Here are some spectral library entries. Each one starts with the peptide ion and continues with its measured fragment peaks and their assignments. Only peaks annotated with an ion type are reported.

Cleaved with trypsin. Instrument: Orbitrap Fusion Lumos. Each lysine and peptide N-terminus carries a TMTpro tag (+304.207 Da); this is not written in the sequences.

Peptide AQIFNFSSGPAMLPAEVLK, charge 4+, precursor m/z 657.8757
120.0803 | 391 <Imm-F> / 141.1017 | 71 <PA-CO internal> / 169.0964 | 230 <PA internal> / 226.1178 | 52 <GPA internal> / 234.1228 | 67 <FN-CO internal> / 262.1172 | 115 <FN internal> /
298.1381 | 386 <PAE internal> / 300.1366 | 117 <PAM internal> / 305.2136 | 51 <whole tag> / 376.2501 | 177 <b1> / 397.2061 | 100 <PAEV internal> / 451.3185 | 1000 <y1> /
480.8047 | 72 <y6(2+)> / 504.3091 | 690 <b2> / 537.3468 | 59 <y7(2+)> / 564.4018 | 919 <y2> / 589.3991 | 67 <a3> / 617.3920 | 881 <b3> /
663.4710 | 239 <y3> / 764.4589 | 345 <b4> / 792.5150 | 137 <y4> / 863.5473 | 84 <y5> / 878.4994 | 390 <b5> / 960.6010 | 388 <y6> /
1025.5695 | 111 <b6>
Match probability: 0.99

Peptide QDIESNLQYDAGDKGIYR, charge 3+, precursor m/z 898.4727
175.1187 | 177 <y1> / 305.2144 | 151 <whole tag> / 433.2732 | 370 <b1> / 470.7986 | 797 <y5(2+)> / 508.2876 | 168 <y4> / 548.3002 | 750 <b2> /
592.3417 | 1000 <y8(2+)> / 661.3842 | 408 <b3> / 790.4253 | 467 <b4> / 877.4603 | 170 <b5> / 892.8009 | 314 <parent-NH3(3+)> / 940.5898 | 462 <y5> /
991.5020 | 435 <b6> / 1073.5630 | 162 <y16(2+)> / 1074.0587 | 240 <y16(2+)+i> / 1104.5836 | 175 <b7> / 1112.6379 | 183 <y7> / 1183.6746 | 393 <y8> /
1461.7587 | 385 <y10> / 1510.7269 | 197 <b10> / 1511.7306 | 213 <b10+i>
Match probability: 0.99

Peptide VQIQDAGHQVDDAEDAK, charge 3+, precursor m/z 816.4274
110.0715 | 474 <Imm-H> / 305.2149 | 207 <whole tag> / 404.2847 | 407 <b1> / 451.3214 | 395 <y1> / 522.3579 | 1000 <y2> / 532.3431 | 483 <b2> /
577.3187 | 550 <b8(2+)> / 637.3846 | 400 <y3> / 641.3475 | 436 <b9(2+)> / 645.4274 | 391 <b3> / 766.4335 | 223 <y4> / 773.4773 | 213 <b4> /
805.9086 | 372 <b12(2+)> / 837.4679 | 401 <y5> / 888.5153 | 648 <b5> / 952.4985 | 380 <y6> / 959.5551 | 249 <b6> / 1016.5680 | 834 <b7> /
1067.5187 | 683 <y7> / 1166.5909 | 553 <y8>
Match probability: 0.99